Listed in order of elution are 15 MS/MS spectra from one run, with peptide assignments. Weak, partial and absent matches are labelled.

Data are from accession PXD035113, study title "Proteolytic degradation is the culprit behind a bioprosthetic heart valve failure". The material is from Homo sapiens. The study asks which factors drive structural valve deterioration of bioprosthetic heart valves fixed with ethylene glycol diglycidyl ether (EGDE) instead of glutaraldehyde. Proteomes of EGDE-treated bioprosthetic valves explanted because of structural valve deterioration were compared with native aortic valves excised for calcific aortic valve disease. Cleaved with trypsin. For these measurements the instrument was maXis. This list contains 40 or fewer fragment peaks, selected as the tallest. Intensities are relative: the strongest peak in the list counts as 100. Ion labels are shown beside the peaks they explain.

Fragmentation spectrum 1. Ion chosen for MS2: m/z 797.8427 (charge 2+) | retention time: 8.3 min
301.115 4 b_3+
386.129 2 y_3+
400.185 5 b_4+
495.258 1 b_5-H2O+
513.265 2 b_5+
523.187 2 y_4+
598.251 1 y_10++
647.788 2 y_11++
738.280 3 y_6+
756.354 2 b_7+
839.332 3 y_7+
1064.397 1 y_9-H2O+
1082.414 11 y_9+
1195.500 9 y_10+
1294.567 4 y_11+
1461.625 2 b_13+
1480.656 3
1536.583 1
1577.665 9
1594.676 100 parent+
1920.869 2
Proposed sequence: DGQVINETSQHHDD
Probability: 0.99
Monoisotopic mass: 1593.6655 Da
Backbone bonds with an ion: 8 of 13
Organism: Homo sapiens

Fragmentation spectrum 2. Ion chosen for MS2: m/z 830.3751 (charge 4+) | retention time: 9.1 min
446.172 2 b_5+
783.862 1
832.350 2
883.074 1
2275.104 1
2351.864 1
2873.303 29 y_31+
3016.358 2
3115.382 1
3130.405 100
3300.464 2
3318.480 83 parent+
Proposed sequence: GM(ox)PGSP(ox)GGP(ox)GSDGKP(ox)GPP(ox)GSQGESGRP(ox)GP(ox)PGPSGPR
Probability: 0.05
Competing matches: GM(ox)PGSP(ox)GGP(ox)GSDGKP(ox)GPPGSQGESGRP(ox)GP(ox)P(ox)GPSGPR [0.05]; GM(ox)PGSP(ox)GGP(ox)GSDGKP(ox)GP(ox)PGSQGESGRP(ox)GPP(ox)GPSGPR [0.05]; GM(ox)PGSP(ox)GGP(ox)GSDGKP(ox)GP(ox)P(ox)GSQGESGRP(ox)GPPGPSGPR [0.05]; anything else [0.80]

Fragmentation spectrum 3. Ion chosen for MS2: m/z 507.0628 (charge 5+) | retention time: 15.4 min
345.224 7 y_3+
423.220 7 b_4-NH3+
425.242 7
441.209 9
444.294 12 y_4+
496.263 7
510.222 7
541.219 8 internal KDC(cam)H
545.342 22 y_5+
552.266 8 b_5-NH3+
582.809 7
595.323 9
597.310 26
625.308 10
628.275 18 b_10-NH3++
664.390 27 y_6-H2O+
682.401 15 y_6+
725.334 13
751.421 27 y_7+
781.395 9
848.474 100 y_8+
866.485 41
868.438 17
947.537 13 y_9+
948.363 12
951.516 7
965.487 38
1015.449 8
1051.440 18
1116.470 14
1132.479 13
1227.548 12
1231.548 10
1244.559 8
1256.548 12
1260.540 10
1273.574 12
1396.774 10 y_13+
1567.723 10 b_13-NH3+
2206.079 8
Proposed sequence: KPVDEYKDC(cam)HLAQVPS(-h2o)HTVVAR
Probability: 0.40
Competing matches: anything else [0.60]

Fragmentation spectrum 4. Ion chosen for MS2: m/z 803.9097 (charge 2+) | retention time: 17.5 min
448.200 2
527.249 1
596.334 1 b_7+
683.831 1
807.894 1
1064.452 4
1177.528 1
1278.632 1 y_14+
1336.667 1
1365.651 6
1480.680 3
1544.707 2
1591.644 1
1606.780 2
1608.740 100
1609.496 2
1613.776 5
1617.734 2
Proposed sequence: GLTGPIGPP(ox)GP(ox)AGAP(ox)GDK
Probability: 0.15
Competing matches: GLTGPIGP(ox)P(ox)GPAGAP(ox)GDK [0.15]; anything else [0.70]

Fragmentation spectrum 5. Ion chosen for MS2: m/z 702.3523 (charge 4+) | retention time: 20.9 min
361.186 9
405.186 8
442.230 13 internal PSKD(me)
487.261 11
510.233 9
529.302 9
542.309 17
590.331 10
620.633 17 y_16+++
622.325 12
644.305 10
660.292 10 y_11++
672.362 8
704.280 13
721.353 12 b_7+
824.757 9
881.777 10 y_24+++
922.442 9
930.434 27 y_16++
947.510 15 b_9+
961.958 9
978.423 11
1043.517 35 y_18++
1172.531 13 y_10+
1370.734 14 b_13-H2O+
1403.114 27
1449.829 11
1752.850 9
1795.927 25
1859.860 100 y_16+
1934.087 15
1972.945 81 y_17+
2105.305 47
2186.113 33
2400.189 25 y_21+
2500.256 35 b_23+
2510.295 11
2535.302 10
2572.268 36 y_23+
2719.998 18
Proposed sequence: YAATSQVLLPSKD(me)VM(ox)QGTDEHVVC(cam)K
Probability: 0.20
Competing matches: YAATSQVLLPSK(me)DVM(ox)QGTDEHVVC(cam)K [0.15]; anything else [0.65]

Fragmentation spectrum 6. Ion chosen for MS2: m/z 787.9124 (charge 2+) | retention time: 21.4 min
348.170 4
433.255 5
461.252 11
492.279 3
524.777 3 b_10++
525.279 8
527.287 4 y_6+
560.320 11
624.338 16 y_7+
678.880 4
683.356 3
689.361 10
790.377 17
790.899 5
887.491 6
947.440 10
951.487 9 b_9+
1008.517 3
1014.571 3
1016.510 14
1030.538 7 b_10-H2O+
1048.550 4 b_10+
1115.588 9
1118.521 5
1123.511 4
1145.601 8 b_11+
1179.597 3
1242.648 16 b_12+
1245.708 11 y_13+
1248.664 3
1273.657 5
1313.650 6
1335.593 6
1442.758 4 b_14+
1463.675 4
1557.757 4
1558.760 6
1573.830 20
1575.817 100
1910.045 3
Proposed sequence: EEAPSLRPAPPPISGG
Probability: 0.90
Monoisotopic mass: 1573.8100 Da
Backbone bonds with an ion: 6 of 15
Organism: Homo sapiens

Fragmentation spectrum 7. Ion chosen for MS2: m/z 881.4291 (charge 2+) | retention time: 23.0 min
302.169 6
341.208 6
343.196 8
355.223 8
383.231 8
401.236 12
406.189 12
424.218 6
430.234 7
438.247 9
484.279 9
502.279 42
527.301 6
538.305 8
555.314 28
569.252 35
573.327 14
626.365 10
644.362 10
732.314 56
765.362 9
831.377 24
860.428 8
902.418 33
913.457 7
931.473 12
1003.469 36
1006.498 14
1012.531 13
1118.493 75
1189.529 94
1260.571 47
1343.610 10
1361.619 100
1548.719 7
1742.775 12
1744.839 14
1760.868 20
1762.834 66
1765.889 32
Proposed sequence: not identified

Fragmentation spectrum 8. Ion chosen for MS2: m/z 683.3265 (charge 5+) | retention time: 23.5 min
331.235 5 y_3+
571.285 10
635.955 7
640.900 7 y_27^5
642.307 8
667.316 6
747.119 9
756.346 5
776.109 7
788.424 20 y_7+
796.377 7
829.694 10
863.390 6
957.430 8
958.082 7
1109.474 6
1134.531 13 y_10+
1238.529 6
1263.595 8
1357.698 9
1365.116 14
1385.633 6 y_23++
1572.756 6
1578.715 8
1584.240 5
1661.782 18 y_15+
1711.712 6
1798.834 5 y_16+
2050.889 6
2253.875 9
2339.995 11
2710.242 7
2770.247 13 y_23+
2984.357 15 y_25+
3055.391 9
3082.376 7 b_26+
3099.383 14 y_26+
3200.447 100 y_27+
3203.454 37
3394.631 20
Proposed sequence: LVTDLTKVH(cam)TEC(cam)C(cam)HGDLLEC(cam)ADDRADLAK
Probability: 0.15
Competing matches: LVTDLTK(cam)VHTEC(cam)C(cam)HGDLLEC(cam)ADDRADLAK [0.10]; LVTDLTKVHTE(cam)C(cam)C(cam)HGDLLEC(cam)ADDRADLAK [0.05]; LVTDLTKVHTEC(cam)C(cam)H(cam)GDLLEC(cam)ADDRADLAK [0.05]; anything else [0.65]

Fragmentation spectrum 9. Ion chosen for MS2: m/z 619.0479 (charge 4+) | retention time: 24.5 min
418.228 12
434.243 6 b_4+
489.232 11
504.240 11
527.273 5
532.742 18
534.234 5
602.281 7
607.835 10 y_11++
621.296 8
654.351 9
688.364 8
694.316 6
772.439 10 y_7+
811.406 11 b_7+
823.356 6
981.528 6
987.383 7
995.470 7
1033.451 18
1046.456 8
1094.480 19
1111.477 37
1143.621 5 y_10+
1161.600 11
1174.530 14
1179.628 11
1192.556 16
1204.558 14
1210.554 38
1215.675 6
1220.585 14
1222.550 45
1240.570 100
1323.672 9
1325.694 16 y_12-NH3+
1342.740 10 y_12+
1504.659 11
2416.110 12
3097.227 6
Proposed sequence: YKAAFTEC(cam)C(cam)QAADK(cam)AAC(cam)LLPK
Probability: 0.25
Competing matches: YKAAFTEC(cam)C(cam)QAAD(cam)KAAC(cam)LLPK [0.15]; anything else [0.60]

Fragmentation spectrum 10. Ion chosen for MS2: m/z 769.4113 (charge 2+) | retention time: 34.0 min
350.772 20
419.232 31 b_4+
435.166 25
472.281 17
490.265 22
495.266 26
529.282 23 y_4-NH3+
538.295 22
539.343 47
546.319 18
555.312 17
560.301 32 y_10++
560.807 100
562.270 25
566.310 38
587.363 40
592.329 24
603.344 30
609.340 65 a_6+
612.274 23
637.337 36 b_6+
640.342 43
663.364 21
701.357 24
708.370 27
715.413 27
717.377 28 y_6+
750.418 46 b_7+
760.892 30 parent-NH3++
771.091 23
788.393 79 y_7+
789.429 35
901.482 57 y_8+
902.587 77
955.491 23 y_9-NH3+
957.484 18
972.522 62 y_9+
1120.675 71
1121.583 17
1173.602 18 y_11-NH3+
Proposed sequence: LAYAFALAGNQDKR
Probability: 0.85
Competing matches: anything else [0.15]
Monoisotopic mass: 1536.8049 Da
Backbone bonds with an ion: 5 of 13
Organism: Homo sapiens

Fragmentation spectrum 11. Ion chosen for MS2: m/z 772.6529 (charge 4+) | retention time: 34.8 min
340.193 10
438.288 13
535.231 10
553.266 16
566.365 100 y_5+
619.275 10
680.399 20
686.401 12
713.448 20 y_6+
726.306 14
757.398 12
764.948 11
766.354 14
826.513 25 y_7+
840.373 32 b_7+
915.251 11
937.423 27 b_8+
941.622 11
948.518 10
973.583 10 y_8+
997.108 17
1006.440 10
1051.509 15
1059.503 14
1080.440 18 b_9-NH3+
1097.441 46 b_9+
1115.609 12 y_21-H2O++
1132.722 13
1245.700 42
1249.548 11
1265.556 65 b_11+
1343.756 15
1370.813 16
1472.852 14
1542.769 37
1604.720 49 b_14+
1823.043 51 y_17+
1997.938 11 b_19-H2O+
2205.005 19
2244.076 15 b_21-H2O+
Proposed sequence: DKTHTC(cam)PPC(cam)PAPELLGGPSVFLFPPKPK
Probability: 0.90
Monoisotopic mass: 3086.5722 Da
Backbone bonds with an ion: 9 of 27

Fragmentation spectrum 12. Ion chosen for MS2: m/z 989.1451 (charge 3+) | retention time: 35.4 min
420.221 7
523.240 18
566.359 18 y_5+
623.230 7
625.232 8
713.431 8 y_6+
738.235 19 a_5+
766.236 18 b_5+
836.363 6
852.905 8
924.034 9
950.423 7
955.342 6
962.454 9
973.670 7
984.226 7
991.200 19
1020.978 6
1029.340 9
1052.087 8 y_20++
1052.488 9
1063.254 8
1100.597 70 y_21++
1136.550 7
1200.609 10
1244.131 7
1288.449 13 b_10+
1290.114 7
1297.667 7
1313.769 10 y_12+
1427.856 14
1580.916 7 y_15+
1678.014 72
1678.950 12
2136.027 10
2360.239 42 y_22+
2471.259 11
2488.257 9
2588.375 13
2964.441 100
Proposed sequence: C(cam)C(cam)VE(cam)C(cam)PPC(cam)PAPPVAGPSVFLFPPKPK
Probability: 0.20
Competing matches: (cam)-C(cam)C(cam)VEC(cam)PPC(cam)PAPPVAGPSVFLFPPKPK [0.10]; anything else [0.70]

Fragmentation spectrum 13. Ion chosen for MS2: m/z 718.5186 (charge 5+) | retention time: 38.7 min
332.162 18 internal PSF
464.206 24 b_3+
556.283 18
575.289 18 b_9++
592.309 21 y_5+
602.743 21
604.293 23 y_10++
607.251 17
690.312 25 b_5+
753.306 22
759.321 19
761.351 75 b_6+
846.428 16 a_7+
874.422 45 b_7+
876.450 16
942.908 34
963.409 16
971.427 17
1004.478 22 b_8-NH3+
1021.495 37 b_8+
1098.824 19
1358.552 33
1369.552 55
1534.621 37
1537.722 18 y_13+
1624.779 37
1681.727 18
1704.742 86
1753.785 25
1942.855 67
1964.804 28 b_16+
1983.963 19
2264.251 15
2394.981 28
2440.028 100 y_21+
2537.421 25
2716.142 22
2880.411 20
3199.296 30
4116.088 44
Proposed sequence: FRC(cam)PEALFQPSFLGM(ox)ESC(cam)GIHETTFNSIMK with a calcium ion in place of two protons (+37.947 Da) (unlocalised)
Probability: 0.25
Competing matches: FRC(cam)PEALFQP(ox)SFLGMESC(cam)GIHETTFNSIMK and a calcium ion in place of two protons (+37.947 Da), position not fixed by the fragments [0.10]; anything else [0.65]

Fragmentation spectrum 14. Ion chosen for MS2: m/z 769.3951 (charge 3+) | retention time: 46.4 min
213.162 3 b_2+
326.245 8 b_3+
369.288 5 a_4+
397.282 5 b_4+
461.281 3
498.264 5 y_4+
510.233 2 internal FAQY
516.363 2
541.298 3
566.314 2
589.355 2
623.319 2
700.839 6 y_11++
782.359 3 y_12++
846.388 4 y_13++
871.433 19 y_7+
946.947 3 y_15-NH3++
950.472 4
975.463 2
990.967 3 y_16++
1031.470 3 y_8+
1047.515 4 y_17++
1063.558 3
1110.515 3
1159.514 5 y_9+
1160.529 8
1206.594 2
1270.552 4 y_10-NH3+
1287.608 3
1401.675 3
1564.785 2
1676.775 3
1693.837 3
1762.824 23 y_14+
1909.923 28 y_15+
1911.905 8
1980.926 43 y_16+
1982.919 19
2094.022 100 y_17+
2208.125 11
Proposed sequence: VLIAFAQYLQQC(cam)PFEDHVK
Probability: 0.99
Monoisotopic mass: 2305.1565 Da
Backbone bonds with an ion: 11 of 18
Organism: Homo sapiens

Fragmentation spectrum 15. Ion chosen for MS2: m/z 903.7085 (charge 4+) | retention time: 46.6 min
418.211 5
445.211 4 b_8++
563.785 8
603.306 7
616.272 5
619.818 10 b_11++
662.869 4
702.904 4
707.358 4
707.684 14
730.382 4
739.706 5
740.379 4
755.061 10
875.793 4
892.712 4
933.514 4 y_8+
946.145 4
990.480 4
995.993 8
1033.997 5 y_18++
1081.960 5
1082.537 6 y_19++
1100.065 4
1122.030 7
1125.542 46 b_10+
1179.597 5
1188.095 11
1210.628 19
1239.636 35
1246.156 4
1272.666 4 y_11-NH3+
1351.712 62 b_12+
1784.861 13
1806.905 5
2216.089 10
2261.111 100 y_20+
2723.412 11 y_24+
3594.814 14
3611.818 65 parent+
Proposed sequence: SGNTFRPEVHLLPPPSEELALNELVTLTC(cam)LAR plus a calcium ion in place of two protons (+37.947 Da), site not determined
Probability: 0.40
Competing matches: anything else [0.60]